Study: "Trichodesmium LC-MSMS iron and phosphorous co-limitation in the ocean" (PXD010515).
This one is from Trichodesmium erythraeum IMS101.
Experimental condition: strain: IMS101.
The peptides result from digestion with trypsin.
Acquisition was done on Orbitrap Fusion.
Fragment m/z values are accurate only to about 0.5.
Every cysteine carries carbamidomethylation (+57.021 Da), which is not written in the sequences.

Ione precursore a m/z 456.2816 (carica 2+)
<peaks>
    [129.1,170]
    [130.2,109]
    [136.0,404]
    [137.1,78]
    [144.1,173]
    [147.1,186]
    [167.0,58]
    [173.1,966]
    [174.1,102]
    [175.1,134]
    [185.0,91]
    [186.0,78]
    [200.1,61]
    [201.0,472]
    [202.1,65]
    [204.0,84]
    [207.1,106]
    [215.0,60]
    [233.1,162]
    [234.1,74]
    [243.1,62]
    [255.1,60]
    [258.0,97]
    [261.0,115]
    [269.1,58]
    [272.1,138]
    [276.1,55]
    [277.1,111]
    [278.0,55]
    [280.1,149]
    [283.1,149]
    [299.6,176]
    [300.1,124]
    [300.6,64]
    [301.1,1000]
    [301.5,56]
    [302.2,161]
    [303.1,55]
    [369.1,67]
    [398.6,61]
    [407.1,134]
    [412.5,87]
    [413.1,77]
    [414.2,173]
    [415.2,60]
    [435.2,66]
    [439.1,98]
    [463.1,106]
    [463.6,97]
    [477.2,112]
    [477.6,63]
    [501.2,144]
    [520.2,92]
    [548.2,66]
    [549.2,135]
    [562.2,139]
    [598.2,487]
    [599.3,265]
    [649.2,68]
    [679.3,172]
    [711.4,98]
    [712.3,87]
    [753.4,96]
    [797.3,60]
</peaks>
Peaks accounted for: 147.1 [y1]; 204.0 [y2]; 301.1 [y3]; 414.2 [y4]; 501.2 [y5]; 598.2 [y6]; 299.6 [y6++]; 711.4 [y7]; 201.0 [b2]; 283.1 [y3-H2O]; 173.1 [a2]; 415.2 [y4 isotope]
Best hit: SLLPSLPGK, secure
Mods: none | Formula: C42H74N10O12 | Calculated mass: 910.5488 Da | Mass error: -0.1 ppm | Matched intensity: 42% | Source protein: phosphoglucomutase (alpha-D-glucose-1,6-bisphosphate-dependent) (Tery_1084, Q116X2) | Measured neutral mass: 910.549 Da